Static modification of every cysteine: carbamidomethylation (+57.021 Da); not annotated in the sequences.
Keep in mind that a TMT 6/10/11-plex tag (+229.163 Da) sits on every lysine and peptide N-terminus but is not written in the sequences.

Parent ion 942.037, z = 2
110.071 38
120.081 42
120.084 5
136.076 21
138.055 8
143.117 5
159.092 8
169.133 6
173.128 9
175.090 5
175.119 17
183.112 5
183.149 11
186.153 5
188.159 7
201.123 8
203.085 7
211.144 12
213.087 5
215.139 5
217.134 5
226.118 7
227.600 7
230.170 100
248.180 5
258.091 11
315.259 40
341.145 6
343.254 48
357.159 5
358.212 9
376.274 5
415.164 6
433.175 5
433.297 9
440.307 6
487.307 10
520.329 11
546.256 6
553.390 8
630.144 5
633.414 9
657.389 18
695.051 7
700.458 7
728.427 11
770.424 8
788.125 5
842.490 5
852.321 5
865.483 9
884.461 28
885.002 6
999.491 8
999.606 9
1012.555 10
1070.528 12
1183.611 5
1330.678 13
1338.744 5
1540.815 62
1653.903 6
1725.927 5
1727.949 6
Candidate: LPIFIADAFTATAFR [99%]
Chemical formula: C88[13C]4H140N19[15N]O22
Calculated mass: 1882.0556 Da
Intensity explained: 52%
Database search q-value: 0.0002
Measured neutral mass: 1882.059 Da
Fragment assignments: 120.081 (immonium F) | 175.119 (y1+) | 230.170 (intact tag) | 315.259 (a1+) | 343.254 (b1+) | 358.212 (internal-PIF) | 440.307 (b2+) | 553.390 (b3+) | 700.458 (b4+) | 884.461 (y8+) | 999.491 (y9+) | 999.606 (b7+) | 1070.528 (y10+) | 1183.611 (y11+) | 1330.678 (y12+) | 1540.815 (y14+)

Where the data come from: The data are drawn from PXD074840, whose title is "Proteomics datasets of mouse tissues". Sample: Mus musculus. The protein sample was treated with trypsin for digestion. Mass spectrometer Orbitrap Exploris 240, fragmentation HCD.